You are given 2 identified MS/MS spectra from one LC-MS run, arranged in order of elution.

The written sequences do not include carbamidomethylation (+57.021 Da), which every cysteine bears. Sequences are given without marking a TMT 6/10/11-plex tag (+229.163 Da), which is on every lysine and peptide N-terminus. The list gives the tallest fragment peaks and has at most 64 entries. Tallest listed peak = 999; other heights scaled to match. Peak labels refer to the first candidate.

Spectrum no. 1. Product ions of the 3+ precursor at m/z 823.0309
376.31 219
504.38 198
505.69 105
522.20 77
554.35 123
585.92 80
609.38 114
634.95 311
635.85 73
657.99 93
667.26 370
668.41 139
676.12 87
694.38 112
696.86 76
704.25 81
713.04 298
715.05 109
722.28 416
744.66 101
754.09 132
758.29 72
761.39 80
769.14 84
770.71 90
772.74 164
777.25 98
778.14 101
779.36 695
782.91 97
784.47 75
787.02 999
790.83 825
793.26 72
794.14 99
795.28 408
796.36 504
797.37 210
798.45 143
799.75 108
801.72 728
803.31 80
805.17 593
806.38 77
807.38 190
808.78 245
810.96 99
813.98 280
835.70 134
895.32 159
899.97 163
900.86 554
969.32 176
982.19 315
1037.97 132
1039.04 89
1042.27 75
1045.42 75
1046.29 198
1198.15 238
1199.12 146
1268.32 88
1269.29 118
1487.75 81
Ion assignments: y1 +K (376.31); y2 +Q (504.38); y3 +Y (667.26); y4 +E (796.36); y5 +V (895.32); y6 +M(ox) (1042.27); y6++ (522.20); y8++ +PE (634.95); y10++ +CC (795.28); b7 (1198.15); b9++ +PE (713.04); b11++ +M(ox)V (835.70); b13++ +EY (982.19); b14++ +Q (1046.29); y4-NH3 (779.36); b10-H2O++ (777.25); y9++ or b4 (715.05); y3 13C (668.41); y4 13C (797.37); b7 13C (1199.12)
What it could be:
1. GHMCYCCPEM(ox)VEYQK picked at isotope +1 | 0.98
Chemical formula: C98[13C]8H162N24[15N]2O31S5 | Organism: Homo sapiens | Stretches of unproven order: G1-Y5, P8-E9

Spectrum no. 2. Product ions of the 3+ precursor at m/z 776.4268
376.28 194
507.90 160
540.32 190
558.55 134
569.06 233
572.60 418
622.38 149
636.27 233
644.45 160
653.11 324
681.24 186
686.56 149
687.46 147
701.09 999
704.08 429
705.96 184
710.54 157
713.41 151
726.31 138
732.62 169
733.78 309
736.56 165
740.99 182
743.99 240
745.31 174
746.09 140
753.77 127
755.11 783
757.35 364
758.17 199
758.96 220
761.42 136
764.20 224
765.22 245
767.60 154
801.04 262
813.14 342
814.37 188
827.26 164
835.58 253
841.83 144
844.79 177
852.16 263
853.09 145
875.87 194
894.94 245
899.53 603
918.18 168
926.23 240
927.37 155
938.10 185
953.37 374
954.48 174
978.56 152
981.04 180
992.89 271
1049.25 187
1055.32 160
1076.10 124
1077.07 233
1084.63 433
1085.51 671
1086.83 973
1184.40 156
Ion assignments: y6 (726.31); y7 +S (813.14); y8 +L (926.23); y9 +E (1055.32); y12++ +CEQ (736.56); b5++ (507.90); b6++ +E (572.60); b7++ +Q (636.27); b8++ +E (701.09); b10++ +LS (801.04); b12++ +SF (918.18); b13++ +A (953.37); b3 or b9++ (757.35); y8 13C (927.37)
What it could be:
1. IKGPCEQELSSFAVFR picked at isotope +1 | 0.99
Chemical formula: C99[13C]8H170N24[15N]2O29S | Organism: Homo sapiens | Stretches of unproven order: I1-P4, S11-F12, V14-R16

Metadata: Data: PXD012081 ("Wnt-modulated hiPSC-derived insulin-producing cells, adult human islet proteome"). Sample from Homo sapiens. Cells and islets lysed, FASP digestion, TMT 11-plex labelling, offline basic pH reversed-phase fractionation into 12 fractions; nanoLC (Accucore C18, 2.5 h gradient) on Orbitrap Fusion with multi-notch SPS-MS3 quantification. The sample: run type: fraction series; material: hiPSC-derived pancreatic endocrine cells and adult pancreatic islets (mixed in TMT pool); extract: basic pH reversed-phase peptide fraction. Protease: trypsin. Spectra were recorded on Orbitrap Fusion using CID fragmentation. Fragments were measured at unit resolution, so match them within 0.5 m/z.